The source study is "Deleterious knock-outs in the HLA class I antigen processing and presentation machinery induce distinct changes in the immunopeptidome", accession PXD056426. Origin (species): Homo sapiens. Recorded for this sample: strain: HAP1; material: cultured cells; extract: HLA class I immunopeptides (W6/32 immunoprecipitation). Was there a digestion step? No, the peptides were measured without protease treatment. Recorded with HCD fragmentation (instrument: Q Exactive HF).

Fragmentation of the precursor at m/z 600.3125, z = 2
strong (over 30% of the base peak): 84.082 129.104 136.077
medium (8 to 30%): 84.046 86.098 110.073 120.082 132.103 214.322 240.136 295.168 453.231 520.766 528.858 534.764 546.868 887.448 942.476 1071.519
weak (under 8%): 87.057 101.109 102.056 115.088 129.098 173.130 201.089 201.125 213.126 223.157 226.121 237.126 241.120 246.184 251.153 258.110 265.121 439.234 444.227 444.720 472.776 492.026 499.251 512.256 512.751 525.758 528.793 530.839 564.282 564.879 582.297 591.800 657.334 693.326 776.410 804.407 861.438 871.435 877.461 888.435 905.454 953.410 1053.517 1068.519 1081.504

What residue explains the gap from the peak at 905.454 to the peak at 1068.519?
The observed gap, 163.065, agrees with the residue mass of tyrosine (Y), 163.063.

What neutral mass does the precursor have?
Computed: 1198.610 Da. Method: (m/z − 1.00728) × 2.

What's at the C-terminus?
Leucine or isoleucine, i.e. L/I.

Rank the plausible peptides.
1. KEAGRDFTYL (0.99)

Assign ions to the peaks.
84.08	imm. K-NH3
136.08	imm. Y
86.10	imm. L/I
942.48	y8
1071.52	y9
295.17	y2
132.10	y1
240.14	b2-H2O
120.08	imm. F
453.23	b8²⁺
534.76	b9²⁺
887.45	b8-H2O
84.05	imm. E-H2O
905.45	b8
444.72	b8-NH3²⁺
237.13	internal TY-CO
101.11	a1
241.12	b2-NH3
102.06	imm. E
888.44	b8-NH3
525.76	b9-H2O²⁺
591.80	parent-NH3²⁺
871.44	y7
444.23	b8-H2O²⁺
657.33	b6
804.41	b7
258.11	internal EAG
1068.52	b9
1053.52	y9-H2O
201.09	internal EA
265.12	internal TY
877.46	a8
776.41	a7

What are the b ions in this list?
b6, b7, b8 and b9.